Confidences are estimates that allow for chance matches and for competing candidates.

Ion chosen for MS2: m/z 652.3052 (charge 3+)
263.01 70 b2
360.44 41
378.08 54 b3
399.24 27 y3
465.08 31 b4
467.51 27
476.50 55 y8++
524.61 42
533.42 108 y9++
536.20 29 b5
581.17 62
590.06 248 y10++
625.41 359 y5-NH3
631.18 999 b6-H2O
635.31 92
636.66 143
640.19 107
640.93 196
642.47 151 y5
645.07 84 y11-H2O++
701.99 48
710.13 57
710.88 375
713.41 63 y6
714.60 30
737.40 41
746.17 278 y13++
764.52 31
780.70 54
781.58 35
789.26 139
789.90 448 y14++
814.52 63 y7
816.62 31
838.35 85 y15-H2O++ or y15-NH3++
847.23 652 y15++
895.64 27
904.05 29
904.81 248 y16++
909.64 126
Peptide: M[+15.9949]DDSALQLNHTANEFAR[+6.0201] - 99%
Mods: oxidation on M1 and a heavy SILAC label on R17
Calculated mass: 1953.8946 Da
Bond coverage: 12 of 16
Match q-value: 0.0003
From protein: Sorting nexin-18 (SNX18, Q96RF0)
Taxon: Homo sapiens
Precursor neutral mass: 1953.894 Da

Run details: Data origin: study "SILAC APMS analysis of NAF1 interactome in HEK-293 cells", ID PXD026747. Sample organism: Homo sapiens. Conditions of this sample: strain: Flp-In T-REx 293; material: cells; time: 3 h induction. Protease used: trypsin. Acquired on LTQ Orbitrap Elite. The fragment scans are low resolution (about ±0.5 m/z).